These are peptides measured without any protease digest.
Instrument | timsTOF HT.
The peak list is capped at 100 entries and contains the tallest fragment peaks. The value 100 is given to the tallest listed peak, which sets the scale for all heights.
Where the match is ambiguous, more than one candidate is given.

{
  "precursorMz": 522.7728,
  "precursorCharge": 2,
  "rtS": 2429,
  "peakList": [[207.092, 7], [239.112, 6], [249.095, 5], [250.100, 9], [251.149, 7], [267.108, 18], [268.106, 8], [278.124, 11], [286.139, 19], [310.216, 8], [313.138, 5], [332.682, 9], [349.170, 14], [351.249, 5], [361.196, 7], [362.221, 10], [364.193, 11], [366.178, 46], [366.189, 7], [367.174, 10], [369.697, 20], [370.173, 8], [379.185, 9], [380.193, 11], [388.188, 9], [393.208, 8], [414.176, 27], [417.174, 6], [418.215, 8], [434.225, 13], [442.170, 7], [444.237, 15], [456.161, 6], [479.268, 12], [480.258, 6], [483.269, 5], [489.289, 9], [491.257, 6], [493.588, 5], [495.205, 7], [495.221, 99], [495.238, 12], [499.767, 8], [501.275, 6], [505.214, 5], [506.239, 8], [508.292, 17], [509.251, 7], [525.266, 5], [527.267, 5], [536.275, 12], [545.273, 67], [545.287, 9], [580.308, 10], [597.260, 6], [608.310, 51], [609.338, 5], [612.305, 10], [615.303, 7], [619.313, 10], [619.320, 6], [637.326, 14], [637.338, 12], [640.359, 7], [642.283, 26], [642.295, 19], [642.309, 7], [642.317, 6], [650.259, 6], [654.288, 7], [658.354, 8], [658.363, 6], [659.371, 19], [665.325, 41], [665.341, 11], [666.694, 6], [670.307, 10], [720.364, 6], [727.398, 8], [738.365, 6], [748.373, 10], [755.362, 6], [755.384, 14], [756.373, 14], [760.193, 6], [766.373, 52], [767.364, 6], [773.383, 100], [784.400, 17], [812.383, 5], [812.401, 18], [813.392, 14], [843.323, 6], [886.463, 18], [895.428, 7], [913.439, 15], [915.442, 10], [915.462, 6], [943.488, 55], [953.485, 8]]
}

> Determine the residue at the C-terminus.
The residue is leucine or isoleucine (L/I).

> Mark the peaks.
286.14 int GID, 366.18 int DLH, 380.19 int LHE, 414.18 int HEF, 495.22 int DLHE, 527.27 y4-H2O, 545.27 y4, 609.34 a6, 619.32 b6-H2O, 637.33 b6, 658.35 y5, 755.36 y6-H2O, 766.37 b7, 773.38 y6, 886.46 y7, 895.43 b8-H2O, 913.44 b8, 943.49 y8

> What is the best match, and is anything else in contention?
TGIDLHEFL
Chance of being right: 99%

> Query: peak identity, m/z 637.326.
That peak, m/z 637.326, is b6: the first 6 residues (TGIDLH), charge 1+.

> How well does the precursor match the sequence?
A theoretical m/z of 522.7717 puts the error at +2.2 ppm.

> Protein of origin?
R3H domain-containing protein 2 (R3hdm2, Q80TM6), residues 150 to 158; it is shared, with other genes numbering 1.